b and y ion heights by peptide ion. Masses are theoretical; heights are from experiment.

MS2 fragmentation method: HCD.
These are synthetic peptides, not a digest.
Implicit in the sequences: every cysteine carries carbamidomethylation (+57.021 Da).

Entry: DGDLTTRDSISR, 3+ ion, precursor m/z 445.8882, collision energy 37
468.25, 1000 [y(8)(2+)]
524.79, 695 [y(9)(2+)]
417.73, 400 [y(7)(2+)]
173.06, 374 [b(2)]
462.27, 321 [y(4)]
175.12, 295 [y(1)]
582.30, 267 [y(10)(2+)]
288.08, 239 [b(3)]
577.29, 237 [y(5)]
610.82, 136 [y(11)(2+)]
262.15, 118 [y(2)]
367.20, 74 [y(6)(2+)]
375.24, 65 [y(3)]
733.40, 17 [y(6)]
502.21, 4 [b(5)]

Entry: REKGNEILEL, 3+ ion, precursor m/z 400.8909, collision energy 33
132.10, 1000 [y(1)]
714.35, 529 [b(6)]
414.22, 417 [b(7)(2+)]
827.44, 387 [b(7)]
357.68, 319 [b(6)(2+)]
585.31, 169 [b(5)]
286.15, 124 [b(2)]
471.27, 91 [b(4)]
293.16, 73 [b(5)(2+)]

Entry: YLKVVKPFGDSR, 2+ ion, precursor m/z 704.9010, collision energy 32
678.32, 1000 [y(6)]
262.15, 949 [y(2)]
905.48, 806 [y(8)]
504.32, 594 [b(4)]
806.42, 524 [y(7)]
1004.55, 502 [y(9)]
566.83, 399 [y(10)(2+)]
603.39, 251 [b(5)]
1132.65, 195 [y(10)]
405.25, 155 [b(3)]
1147.65, 136 [b(10)]
277.15, 105 [b(2)]
175.12, 79 [y(1)]
623.37, 60 [y(11)(2+)]
581.27, 34 [y(5)]
502.78, 33 [y(9)(2+)]
731.48, 33 [b(6)]
403.71, 20 [y(7)(2+)]
377.18, 13 [y(3)]
434.20, 12 [y(4)]

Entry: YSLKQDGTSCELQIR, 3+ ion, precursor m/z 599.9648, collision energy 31
658.39, 1000 [y(5)]
818.42, 952 [y(6)]
529.35, 923 [y(4)]
905.45, 615 [y(7)]
416.26, 494 [y(3)]
175.12, 265 [y(1)]
288.20, 261 [y(2)]
251.10, 231 [b(2)]
817.91, 192 [y(14)(2+)]
409.71, 172 [y(6)(2+)]
774.40, 169 [y(13)(2+)]
792.39, 158 [b(7)]
893.44, 137 [b(8)]
717.85, 125 [y(12)(2+)]
735.37, 108 [b(6)]
1178.55, 98 [y(10)]
1063.52, 88 [y(9)]
447.22, 68 [b(8)(2+)]
1306.61, 66 [y(11)]
980.47, 64 [b(9)]
1006.50, 61 [y(8)]
453.23, 35 [y(7)(2+)]
620.34, 28 [b(5)]
1269.54, 27 [b(11)]
492.28, 24 [b(4)]

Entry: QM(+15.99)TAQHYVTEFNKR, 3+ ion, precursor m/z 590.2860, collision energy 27
747.38, 1000 [y(12)(2+)]
794.42, 949 [y(6)]
597.31, 547 [y(9)(2+)]
893.48, 513 [y(7)]
696.85, 388 [y(11)(2+)]
564.33, 367 [y(4)]
693.37, 286 [y(5)]
528.78, 269 [y(8)(2+)]
661.34, 261 [y(10)(2+)]
438.69, 237 [b(7)(2+)]
397.71, 226 [y(6)(2+)]
357.16, 214 [b(6)(2+)]
175.12, 179 [y(1)]
1056.55, 173 [y(8)]
276.10, 135 [b(2)]
417.26, 126 [y(3)]
820.90, 123 [y(13)(2+)]
488.22, 99 [b(8)(2+)]
282.67, 92 [y(4)(2+)]
713.30, 84 [b(6)]
447.25, 78 [y(7)(2+)]
347.19, 60 [y(5)(2+)]
576.24, 59 [b(5)]
303.21, 33 [y(2)]
448.19, 28 [b(4)]
603.27, 21 [b(10)(2+)]
1193.61, 18 [y(9)]
538.75, 14 [b(9)(2+)]
377.15, 13 [b(3)]
209.13, 9 [y(3)(2+)]
975.44, 6 [b(8)]

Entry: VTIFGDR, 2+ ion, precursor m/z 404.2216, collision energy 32
494.24, 1000 [y(4)]
607.32, 824 [y(5)]
708.37, 483 [y(6)]
175.12, 332 [y(1)]
347.17, 265 [y(3)]
201.12, 214 [b(2)]
290.15, 17 [y(2)]
247.62, 10 [y(4)(2+)]
304.16, 6 [y(5)(2+)]

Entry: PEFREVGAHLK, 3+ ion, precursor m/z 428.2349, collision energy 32
593.32, 1000 [y(10)(2+)]
528.80, 644 [y(9)(2+)]
886.44, 426 [b(8)]
147.11, 330 [y(1)]
512.25, 317 [b(9)(2+)]
260.20, 226 [y(2)]
525.31, 109 [y(5)]
227.10, 108 [b(2)]
330.16, 103 [b(5)(2+)]
443.72, 49 [b(8)(2+)]
397.26, 45 [y(3)]
568.80, 45 [b(10)(2+)]
815.40, 40 [b(7)]
265.64, 32 [b(4)(2+)]
659.31, 32 [b(5)]
379.70, 31 [b(6)(2+)]
408.21, 29 [b(7)(2+)]
624.38, 27 [y(6)]
1023.50, 26 [b(9)]
468.29, 25 [y(4)]
530.27, 23 [b(4)]
455.27, 22 [y(8)(2+)]
758.38, 21 [b(6)]
753.43, 16 [y(7)]
377.22, 12 [y(7)(2+)]
263.16, 8 [y(5)(2+)]
199.13, 8 [y(3)(2+)]

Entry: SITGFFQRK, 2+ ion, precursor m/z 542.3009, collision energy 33
883.48, 1000 [y(7)]
442.24, 434 [y(7)(2+)]
782.43, 426 [y(6)]
201.12, 296 [b(2)]
578.34, 254 [y(4)]
725.41, 146 [y(5)]
391.72, 126 [y(6)(2+)]
363.21, 75 [y(5)(2+)]
431.27, 74 [y(3)]
302.17, 41 [b(3)]
303.21, 36 [y(2)]
498.78, 34 [y(8)(2+)]
147.11, 19 [y(1)]
289.67, 16 [y(4)(2+)]
359.19, 16 [b(4)]
937.49, 10 [b(8)]
469.25, 6 [b(8)(2+)]
996.56, 5 [y(8)]

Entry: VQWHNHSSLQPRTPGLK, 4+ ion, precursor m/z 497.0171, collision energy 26
586.64, 1000 [y(15)(3+)]
629.33, 259 [y(16)(3+)]
228.13, 157 [b(2)]
524.62, 115 [y(14)(3+)]
717.89, 105 [y(13)(2+)]
592.34, 100 [y(11)(2+)]
863.43, 68 [b(15)(2+)]
548.83, 51 [y(10)(2+)]
147.11, 49 [y(1)]
478.93, 41 [y(13)(3+)]
660.87, 30 [y(12)(2+)]
786.42, 30 [y(14)(2+)]
440.92, 23 [y(12)(3+)]
575.96, 21 [b(15)(3+)]
768.47, 20 [y(7)]
445.21, 15 [b(7)(2+)]
609.29, 14 [b(10)(2+)]
551.27, 9 [b(4)]
401.69, 8 [b(6)(2+)]
260.20, 5 [y(2)]
384.74, 5 [y(7)(2+)]

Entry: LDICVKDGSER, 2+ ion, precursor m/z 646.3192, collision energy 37
448.22, 1000 [y(4)]
691.34, 971 [y(6)]
790.41, 724 [y(7)]
950.44, 702 [y(8)]
563.24, 555 [y(5)]
475.72, 511 [y(8)(2+)]
229.12, 413 [b(2)]
532.26, 297 [y(9)(2+)]
175.12, 292 [y(1)]
589.78, 176 [y(10)(2+)]
342.20, 156 [b(3)]
1063.52, 141 [y(9)]
502.23, 76 [b(4)]
1178.55, 66 [y(10)]
346.17, 62 [y(6)(2+)]
304.16, 28 [y(2)]
391.19, 28 [y(3)]
395.71, 20 [y(7)(2+)]
601.30, 19 [b(5)]

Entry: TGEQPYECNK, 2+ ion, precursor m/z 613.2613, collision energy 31
810.35, 1000 [y(6)]
288.12, 256 [b(3)]
159.08, 188 [b(2)]
416.18, 165 [b(4)]
550.23, 112 [y(4)]
421.19, 103 [y(3)]
713.29, 93 [y(5)]
405.68, 54 [y(6)(2+)]
147.11, 52 [y(1)]
938.40, 34 [y(7)]
261.16, 26 [y(2)]

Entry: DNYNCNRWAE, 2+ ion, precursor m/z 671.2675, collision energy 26
230.08, 1000 [b(2)]
949.39, 923 [y(7)]
835.35, 550 [y(6)]
219.10, 497 [y(2)]
148.06, 427 [y(1)]
937.36, 345 [b(7)]
675.32, 336 [y(5)]
1112.46, 306 [y(8)]
597.74, 303 [b(9)(2+)]
556.73, 270 [y(8)(2+)]
1123.44, 214 [b(8)]
393.14, 212 [b(3)]
561.28, 178 [y(4)]
562.22, 161 [b(8)(2+)]
405.18, 138 [y(3)]
1194.47, 123 [b(9)]
469.18, 108 [b(7)(2+)]
507.18, 97 [b(4)]
667.21, 82 [b(5)]
475.20, 43 [y(7)(2+)]
613.75, 23 [y(9)(2+)]
418.18, 10 [y(6)(2+)]